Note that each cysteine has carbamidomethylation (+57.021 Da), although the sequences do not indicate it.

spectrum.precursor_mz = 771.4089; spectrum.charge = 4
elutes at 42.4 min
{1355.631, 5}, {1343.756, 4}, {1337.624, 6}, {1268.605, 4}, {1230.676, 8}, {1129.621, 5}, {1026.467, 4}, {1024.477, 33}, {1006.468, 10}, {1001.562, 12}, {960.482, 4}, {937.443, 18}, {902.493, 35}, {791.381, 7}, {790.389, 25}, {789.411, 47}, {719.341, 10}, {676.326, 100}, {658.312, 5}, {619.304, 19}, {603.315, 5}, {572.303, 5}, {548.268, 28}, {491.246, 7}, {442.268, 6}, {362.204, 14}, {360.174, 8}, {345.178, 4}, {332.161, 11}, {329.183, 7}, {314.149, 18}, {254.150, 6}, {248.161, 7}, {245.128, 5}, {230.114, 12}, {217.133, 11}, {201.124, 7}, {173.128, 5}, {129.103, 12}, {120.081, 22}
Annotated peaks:
immonium F: 120.081
y1-H2O: 129.103
internal SI-CO: 173.128
internal SI: 201.124
internal PF-CO: 217.133
internal TQ: 230.114
internal PF: 245.128
y2: 248.161
internal FSP-H2O: 314.149
internal TQV: 329.183
internal FSP: 332.161
y3-NH3: 345.178
b6²⁺: 360.174
y3: 362.204
internal LTQV: 442.268
y4: 491.246
y5: 548.268
b5: 572.303
internal PFSIAS: 603.315
y6: 619.304
y7-H2O: 658.312
y7: 676.326
b6: 719.341
y8: 789.411
y9: 902.493
b8: 937.443
b9-CH4SO: 960.482
y10: 1001.562
b9-H2O: 1006.468
b9: 1024.477
y11: 1129.621
y12: 1230.676
b11: 1268.605
b12-H2O: 1337.624
y13: 1343.756
b12: 1355.631
What it could be:
- KVETNM[+15.9949]AFSPFSIASLLTQVLLGAGENTK - high
PTMs: oxidation on M6
Formula: C137H224N34O44S
Theoretical neutral mass: 3081.6056 Da
Error: +0.3 ppm
Cleavages seen: 18 of 28
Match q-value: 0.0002
From protein: Plasma protease C1 inhibitor (SERPING1, P05155)
Residues: 162-190
Measured neutral mass: 3081.606 Da
Order taken from the database: K1-N5, A7-F8, P10-F11, I13-L16, T28-K29

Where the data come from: Sampled organism(s): Homo sapiens. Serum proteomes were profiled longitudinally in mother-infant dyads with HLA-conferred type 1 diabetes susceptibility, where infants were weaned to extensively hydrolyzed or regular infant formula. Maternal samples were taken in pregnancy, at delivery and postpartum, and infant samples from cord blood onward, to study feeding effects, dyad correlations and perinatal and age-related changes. Sample conditions: material: serum; clinical group: HLA-conferred type 1 diabetes risk. Enzymatic digestion was performed using trypsin. Spectra were recorded on Q Exactive HF using HCD fragmentation.